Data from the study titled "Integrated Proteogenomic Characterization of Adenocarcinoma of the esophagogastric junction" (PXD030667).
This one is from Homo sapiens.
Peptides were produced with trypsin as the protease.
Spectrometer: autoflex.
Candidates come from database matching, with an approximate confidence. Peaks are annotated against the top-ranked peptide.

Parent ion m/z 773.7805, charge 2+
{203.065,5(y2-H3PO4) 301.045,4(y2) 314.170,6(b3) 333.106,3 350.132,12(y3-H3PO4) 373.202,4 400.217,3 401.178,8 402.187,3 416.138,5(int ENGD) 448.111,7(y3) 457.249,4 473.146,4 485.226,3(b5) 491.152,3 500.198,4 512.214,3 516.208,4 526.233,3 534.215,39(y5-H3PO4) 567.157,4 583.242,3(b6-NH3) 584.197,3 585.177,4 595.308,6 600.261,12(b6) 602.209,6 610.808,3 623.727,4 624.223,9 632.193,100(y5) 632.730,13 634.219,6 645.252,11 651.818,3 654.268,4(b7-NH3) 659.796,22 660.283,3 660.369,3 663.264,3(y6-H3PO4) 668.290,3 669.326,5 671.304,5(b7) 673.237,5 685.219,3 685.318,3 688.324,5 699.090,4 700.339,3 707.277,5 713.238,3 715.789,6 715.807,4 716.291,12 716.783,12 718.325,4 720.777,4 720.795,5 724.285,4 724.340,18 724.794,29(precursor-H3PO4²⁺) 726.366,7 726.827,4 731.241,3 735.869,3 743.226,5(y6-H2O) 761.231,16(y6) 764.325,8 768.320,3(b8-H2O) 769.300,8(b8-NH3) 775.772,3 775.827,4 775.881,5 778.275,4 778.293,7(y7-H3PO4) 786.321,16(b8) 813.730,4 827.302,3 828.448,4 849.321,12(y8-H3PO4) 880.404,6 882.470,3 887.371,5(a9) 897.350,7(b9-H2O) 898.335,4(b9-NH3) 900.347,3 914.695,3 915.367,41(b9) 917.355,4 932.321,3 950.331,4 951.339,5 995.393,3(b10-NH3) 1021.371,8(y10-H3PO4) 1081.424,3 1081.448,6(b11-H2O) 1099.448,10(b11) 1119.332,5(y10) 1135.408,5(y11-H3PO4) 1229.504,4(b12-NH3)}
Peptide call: ALENGDADEPSFS[Phospho]D (99%)
PTMs: phosphorylation on S13
Calculated mass: 1545.5508 Da
Bonds covered: 9 of 13
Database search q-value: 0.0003
From protein: Eukaryotic translation initiation factor 3 subunit B (EIF3B, P55884)
Position in protein: 142-155
Species: Homo sapiens
Observed mass: 1545.546 Da
Termini: one end was not made by the enzyme
Order not fixed by the main ion series: A1-E3, P10-S11, S13-D14